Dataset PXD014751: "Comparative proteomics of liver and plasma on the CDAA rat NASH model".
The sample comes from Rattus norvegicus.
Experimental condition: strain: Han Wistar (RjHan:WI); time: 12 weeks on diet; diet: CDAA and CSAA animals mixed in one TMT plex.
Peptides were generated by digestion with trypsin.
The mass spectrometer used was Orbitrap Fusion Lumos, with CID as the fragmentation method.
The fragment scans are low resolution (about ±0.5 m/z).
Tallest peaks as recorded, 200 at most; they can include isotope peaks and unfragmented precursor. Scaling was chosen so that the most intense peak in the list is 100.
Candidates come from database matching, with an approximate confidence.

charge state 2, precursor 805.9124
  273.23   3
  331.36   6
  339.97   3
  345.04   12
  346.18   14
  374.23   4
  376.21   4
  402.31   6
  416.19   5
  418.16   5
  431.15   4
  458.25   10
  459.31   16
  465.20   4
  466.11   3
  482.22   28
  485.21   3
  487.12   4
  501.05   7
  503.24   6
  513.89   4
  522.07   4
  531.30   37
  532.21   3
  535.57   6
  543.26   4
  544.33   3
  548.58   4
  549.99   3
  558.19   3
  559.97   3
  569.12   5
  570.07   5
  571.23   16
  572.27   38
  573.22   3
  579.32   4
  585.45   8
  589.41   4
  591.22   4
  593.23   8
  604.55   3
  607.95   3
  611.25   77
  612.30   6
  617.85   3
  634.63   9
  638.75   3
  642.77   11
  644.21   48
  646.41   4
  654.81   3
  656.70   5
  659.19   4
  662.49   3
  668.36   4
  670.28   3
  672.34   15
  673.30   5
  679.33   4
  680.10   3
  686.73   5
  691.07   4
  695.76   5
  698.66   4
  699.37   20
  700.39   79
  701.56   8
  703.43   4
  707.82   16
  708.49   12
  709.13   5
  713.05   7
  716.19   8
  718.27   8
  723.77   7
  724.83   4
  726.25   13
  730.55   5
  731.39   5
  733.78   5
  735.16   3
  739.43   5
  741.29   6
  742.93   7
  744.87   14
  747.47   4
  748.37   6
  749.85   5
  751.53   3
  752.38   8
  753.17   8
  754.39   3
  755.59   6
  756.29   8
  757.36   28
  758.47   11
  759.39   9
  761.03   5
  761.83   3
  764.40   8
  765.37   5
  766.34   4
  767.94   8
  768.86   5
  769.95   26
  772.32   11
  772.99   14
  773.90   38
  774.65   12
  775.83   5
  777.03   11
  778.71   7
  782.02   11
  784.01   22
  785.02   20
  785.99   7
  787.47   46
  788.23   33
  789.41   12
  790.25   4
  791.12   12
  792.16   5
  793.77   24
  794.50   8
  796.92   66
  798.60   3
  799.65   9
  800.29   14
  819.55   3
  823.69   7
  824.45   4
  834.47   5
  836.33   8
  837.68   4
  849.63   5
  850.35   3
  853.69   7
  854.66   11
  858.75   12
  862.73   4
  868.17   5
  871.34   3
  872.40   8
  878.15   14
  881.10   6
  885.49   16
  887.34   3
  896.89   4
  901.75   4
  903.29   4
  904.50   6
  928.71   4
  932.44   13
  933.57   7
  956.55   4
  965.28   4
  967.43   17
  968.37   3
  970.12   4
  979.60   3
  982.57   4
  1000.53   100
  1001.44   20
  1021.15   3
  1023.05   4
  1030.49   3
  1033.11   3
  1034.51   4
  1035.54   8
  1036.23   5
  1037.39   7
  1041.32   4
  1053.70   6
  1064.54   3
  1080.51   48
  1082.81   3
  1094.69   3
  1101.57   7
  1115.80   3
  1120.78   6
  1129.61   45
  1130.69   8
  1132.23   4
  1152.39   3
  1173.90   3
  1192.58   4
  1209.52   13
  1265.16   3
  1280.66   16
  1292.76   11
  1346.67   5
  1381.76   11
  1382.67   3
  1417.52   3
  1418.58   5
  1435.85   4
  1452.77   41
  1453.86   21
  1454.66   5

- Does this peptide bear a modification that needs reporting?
  Yes. Reportable: a TMT 6/10/11-plex tag on the N-terminus.

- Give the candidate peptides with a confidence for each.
    [+229.1629]-TAELLQDEYSGR (almost certain, 99%)

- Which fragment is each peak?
  482.22 is y4; 611.25 is y5; 726.25 is y6; 967.43 is y8; 1080.51 is y9; 1209.52 is y10; 1280.66 is y11; 402.31 is b2; 531.30 is b3; 644.21 is b4; 757.36 is b5; 885.49 is b6; 1000.53 is b7; 1129.61 is b8; 1292.76 is b9; 465.20 is y4-NH3; 593.23 is y5-H2O; 836.33 is y7-H2O; 739.43 is b5-H2O; 374.23 is a2; 503.24 is a3; 796.92 is precursor-H2O(2+); 532.21 is b3 isotope; 612.30 is y5 isotope; 758.47 is b5 isotope; 968.37 is y8 isotope; 1001.44 is b7 isotope; 1130.69 is b8 isotope

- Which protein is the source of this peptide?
  Misato mitochondrial distribution and morphology regulator 1 (Msto1, A0A8I6AIT8), residues 241 to 252.

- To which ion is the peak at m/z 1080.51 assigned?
  At m/z 1080.51: y9, corresponding to the last 9 residues (LLQDEYSGR), charge 1+.

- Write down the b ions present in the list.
  b2, b3, b4, b5, b6, b7, b8 and b9.